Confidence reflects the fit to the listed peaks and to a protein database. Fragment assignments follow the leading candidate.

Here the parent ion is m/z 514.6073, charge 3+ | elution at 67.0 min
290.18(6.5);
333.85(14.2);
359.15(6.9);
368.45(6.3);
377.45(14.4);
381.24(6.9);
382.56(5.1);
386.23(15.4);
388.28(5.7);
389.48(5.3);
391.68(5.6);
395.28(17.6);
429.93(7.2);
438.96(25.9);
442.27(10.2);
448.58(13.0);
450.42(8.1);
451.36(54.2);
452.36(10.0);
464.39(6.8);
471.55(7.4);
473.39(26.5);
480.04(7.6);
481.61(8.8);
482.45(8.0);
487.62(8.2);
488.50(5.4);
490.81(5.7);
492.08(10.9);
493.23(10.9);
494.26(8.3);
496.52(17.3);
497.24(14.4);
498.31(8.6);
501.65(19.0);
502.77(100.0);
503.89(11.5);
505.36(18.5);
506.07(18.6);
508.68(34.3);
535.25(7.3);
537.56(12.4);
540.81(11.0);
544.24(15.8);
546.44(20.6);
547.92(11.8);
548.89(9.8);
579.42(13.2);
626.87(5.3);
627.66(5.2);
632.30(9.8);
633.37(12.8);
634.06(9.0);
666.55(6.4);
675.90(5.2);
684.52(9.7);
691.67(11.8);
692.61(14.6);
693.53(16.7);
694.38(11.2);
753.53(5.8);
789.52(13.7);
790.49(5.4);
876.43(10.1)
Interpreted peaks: 290.18 [y2(2+)], 333.85 [y3(2+)], 377.45 [y4(2+)], 395.28 [b4(2+)], 438.96 [b5(2+)], 451.36 [y1], 452.36 [y1 13C], 502.77 [y6(2+)], 508.68 [prec-H2O(3+)], 546.44 [b7(2+)], 579.42 [y2], 666.55 [y3], 753.53 [y4], 789.52 [b4], 790.49 [b4 13C], 876.43 [b5]
Candidate sequences:
#1 [+304.2071]-SM[+15.9949]SYSSQK[+304.2071]	fairly confident
PTMs: a TMTpro tag on the N-terminus, oxidation on M2 and a TMTpro tag on K8 | Molecular formula: C53[13C]14H110N12[15N]4O22S | Calculated mass: 1540.8052 Da | Cleavages seen: 5 of 7 | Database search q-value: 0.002 | Protein: Palmitoyltransferase ZDHHC5 (ZDHHC5, Q9C0B5) | Location: 634-641 | Precursor neutral mass: 1540.800 Da | Order taken from the database: S1-M2, S3-Y4

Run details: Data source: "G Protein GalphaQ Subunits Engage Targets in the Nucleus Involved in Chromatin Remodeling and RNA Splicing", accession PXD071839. Source species: Homo sapiens. Recorded for this sample: strain: HEK293A; material: cells; extract: streptavidin pulldown of biotinylated proteins; multiplexed conditions: Galphaq(Q209L)-TurboID, Galphaq(wild type)-TurboID, TurboID-CaaX control. The proteins had been digested by trypsin. The instrument was Orbitrap Fusion, and the fragmentation method was CID. Expect fragment mass errors of up to 0.5 m/z.